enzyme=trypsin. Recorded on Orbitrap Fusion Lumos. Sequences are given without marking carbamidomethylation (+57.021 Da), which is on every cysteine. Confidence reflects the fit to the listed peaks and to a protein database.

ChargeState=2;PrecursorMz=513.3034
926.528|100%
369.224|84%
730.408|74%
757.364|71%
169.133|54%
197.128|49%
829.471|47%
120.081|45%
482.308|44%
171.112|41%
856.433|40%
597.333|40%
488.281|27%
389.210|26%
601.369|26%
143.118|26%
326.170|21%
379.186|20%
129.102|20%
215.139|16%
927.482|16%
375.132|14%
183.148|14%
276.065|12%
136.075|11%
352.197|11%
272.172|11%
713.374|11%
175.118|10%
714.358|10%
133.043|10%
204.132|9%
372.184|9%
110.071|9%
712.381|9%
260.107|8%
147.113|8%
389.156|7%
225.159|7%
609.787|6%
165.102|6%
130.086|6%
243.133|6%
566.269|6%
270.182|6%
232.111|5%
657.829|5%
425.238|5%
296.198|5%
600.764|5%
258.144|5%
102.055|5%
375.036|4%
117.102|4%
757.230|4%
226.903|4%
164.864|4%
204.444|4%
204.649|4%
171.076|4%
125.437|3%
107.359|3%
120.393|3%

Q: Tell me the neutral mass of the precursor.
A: A neutral mass of 1024.592 Da follows from (m/z − 1.00728) × 2.

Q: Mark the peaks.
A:
ion	m/z
Imm-E	102.055
y1-H2O	129.102
y1-NH3	130.086
y1	147.113
a2	169.133
b2	197.128
y2	204.132
IVG internal	270.182
b3	296.198
PVE internal	326.170
y4-NH3	372.184
y4	389.210
b4	425.238
y5	488.281
y6	601.369
y7-NH3	713.374
y7	730.408
y8	829.471
y9	926.528

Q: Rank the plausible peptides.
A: VPVEIVGQGK (confidence 0.99)

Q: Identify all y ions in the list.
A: y1, y2, y4, y5, y6, y7, y8 and y9.

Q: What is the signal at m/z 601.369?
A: Identity of m/z 601.369: y6 - the last 6 residues (IVGQGK), charge 1+.